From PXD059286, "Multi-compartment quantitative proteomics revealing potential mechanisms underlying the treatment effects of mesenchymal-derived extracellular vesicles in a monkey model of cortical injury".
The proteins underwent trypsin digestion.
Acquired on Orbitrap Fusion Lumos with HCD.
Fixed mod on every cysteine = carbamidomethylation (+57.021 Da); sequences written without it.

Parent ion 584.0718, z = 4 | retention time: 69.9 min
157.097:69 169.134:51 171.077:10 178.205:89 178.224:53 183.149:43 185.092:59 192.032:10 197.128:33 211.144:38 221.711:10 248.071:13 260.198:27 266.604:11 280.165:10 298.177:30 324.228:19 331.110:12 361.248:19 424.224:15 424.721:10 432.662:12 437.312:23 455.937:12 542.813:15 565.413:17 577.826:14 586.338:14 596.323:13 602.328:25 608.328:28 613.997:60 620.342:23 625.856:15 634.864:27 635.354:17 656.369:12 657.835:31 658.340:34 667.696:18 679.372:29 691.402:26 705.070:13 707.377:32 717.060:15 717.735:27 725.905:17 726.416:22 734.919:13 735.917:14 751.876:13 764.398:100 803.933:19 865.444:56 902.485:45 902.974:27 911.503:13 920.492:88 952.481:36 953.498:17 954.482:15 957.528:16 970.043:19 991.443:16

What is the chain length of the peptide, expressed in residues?
22 residues in total.

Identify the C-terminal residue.
K (lysine).

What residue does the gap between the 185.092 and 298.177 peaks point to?
Subtraction gives 113.085, which matches the residue mass of leucine or isoleucine (L/I) (113.084).

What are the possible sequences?
SPLPVPHTRPVSLSTGSCVTIK (near certain)

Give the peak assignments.
764.398 = y7; 920.492 = y17 2+; 157.097 = a2; 613.997 = y17 3+; 185.092 = b2; 865.444 = y8; 169.134 = int(PV-CO); 183.149 = int(PL-CO); 211.144 = int(PL); 952.481 = y9; 658.340 = b19 3+; 197.128 = int(PV); 707.377 = y6; 298.177 = b3; 679.372 = y19 3+; 634.864 = b12 2+; 260.198 = y2; 691.402 = b13 2+; 602.328 = y5-H2O; 620.342 = y5; 361.248 = y3; 725.905 = b14-H2O 2+; 625.856 = b12-H2O 2+; 424.224 = y8-H2O 2+; 717.060 = y20 3+; 734.919 = b14 2+; 248.071 = int(SC); 280.165 = b3-H2O

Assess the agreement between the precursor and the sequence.
Taking 584.0716 as the calculated m/z, the error equals +0.3 ppm.

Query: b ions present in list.
b2, b3, b12, b13, b14 and b19.

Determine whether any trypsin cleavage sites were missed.
Zero missed sites.

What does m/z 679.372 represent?
The peak at m/z 679.372 is assigned to y19 3+, which represents the last 19 residues (PVPHTRPVSLSTGSCVTIK), charge 3+.